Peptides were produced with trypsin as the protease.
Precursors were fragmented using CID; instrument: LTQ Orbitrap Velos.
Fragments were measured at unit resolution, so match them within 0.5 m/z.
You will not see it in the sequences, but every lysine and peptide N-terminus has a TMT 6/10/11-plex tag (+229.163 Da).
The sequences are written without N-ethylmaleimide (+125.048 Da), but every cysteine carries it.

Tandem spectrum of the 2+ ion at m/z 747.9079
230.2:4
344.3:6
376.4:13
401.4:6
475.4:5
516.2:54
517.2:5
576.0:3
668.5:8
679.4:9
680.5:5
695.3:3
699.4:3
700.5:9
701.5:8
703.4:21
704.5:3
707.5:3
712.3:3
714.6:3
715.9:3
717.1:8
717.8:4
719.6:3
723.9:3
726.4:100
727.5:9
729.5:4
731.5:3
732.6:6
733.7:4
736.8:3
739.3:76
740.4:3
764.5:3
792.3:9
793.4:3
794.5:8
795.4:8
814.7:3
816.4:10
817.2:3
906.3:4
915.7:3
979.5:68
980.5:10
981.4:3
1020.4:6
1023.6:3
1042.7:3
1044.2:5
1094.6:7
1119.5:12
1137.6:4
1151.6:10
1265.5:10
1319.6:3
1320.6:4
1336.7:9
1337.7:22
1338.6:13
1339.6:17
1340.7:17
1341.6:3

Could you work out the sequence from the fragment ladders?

The precursor's neutral mass is 1493.801 Da, given m/z 747.9079 and charge 2+.

y ladder from the C-terminus, baseline water + proton = 19.018:
y1 376.4: +357.4 = K(+229.16)
y2 475.4: +99.0 = V
y3 703.4: +228.0 = C(+125.05)
y4 816.4: +113.0 = L/I
y5 979.5: +163.1 = Y
y6 1094.6: +115.1 = D
y7 1151.6: +57.0 = G
Final y -> MH+: 343.2 = N with the terminal +229.16

Series: b; read from: N-terminus; start: a proton (1.007):
b1 344.3: +343.3 = N with the terminal +229.16
b2 401.4: +57.1 = G
b3 516.2: +114.8 = D
b4 679.4: +163.2 = Y
b5 792.3: +112.9 = L/I
b6 1020.4: +228.1 = C(+125.05)
b7 1119.5: +99.1 = V
From the last b ion up to MH+ less water: 357.3 = K(+229.16)

NGDYLCVK matches; calculated mass 1493.795 Da. Telling L from I takes more than these masses.

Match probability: 99%
Fragment assignments: 376.4 -> y1; 475.4 -> y2; 703.4 -> y3; 816.4 -> y4; 979.5 -> y5; 1094.6 -> y6; 1151.6 -> y7; 344.3 -> b1; 401.4 -> b2; 516.2 -> b3; 679.4 -> b4; 792.3 -> b5; 1020.4 -> b6; 1119.5 -> b7; 764.5 -> a5; 739.3 -> precursor-H2O 2+; 517.2 -> b3 isotope; 680.5 -> b4 isotope; 704.5 -> y3 isotope; 793.4 -> b5 isotope; 980.5 -> y5 isotope